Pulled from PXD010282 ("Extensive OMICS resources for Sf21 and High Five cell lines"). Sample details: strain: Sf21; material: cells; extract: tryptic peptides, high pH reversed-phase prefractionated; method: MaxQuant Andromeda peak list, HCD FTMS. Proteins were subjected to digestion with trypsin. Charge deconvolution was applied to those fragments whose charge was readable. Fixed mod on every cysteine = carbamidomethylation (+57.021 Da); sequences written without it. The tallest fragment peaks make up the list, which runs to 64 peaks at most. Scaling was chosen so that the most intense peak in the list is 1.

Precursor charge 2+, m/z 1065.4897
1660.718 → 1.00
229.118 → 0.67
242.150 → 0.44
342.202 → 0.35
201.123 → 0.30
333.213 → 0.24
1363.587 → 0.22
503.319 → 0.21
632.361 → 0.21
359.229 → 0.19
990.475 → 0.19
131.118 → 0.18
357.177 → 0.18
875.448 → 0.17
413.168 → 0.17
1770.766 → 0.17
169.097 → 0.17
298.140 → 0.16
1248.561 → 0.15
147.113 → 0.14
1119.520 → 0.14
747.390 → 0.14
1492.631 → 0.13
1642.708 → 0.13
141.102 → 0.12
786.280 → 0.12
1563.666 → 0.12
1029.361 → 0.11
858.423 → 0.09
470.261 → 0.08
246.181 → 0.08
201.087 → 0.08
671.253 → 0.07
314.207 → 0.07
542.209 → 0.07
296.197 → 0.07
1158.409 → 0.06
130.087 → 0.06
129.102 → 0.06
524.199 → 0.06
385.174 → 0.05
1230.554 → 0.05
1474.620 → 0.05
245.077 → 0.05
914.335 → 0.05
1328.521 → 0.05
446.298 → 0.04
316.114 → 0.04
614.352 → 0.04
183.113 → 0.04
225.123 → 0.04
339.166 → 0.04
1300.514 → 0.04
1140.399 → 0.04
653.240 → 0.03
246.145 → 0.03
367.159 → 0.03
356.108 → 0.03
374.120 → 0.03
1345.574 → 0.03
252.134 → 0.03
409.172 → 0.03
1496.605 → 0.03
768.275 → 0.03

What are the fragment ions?
y15 at 1660.718, b2 at 229.118, IQ internal at 242.150, b3 at 342.202, a2 at 201.123, y3 at 333.213, y12 at 1363.587, y5 at 503.319, y6 at 632.361, y9 at 990.475, DIQ internal at 357.177, y8 at 875.448, PAED internal at 413.168, y16-H2O at 1770.766, PA internal at 169.097, PAE internal at 298.140, y11 at 1248.561, y1 at 147.113, y10 at 1119.520, y7 at 747.390, y13 at 1492.631, y15-H2O at 1642.708, PA-CO internal at 141.102, y14 at 1563.666, y8-NH3 at 858.423, b4 at 470.261, y2 at 246.181, AE internal at 201.087, PAEDEE internal at 671.253, a3 at 314.207, PAEDE internal at 542.209, y1-NH3 at 130.087, y1-H2O at 129.102, y11-H2O at 1230.554, y13-H2O at 1474.620, ED internal at 245.077, y4 at 446.298, AED internal at 316.114, y6-H2O at 614.352, EDE-H2O internal at 356.108, EDE internal at 374.120, y12-H2O at 1345.574

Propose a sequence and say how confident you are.
IDIQPAEDEEDQDEGLSVK - 0.99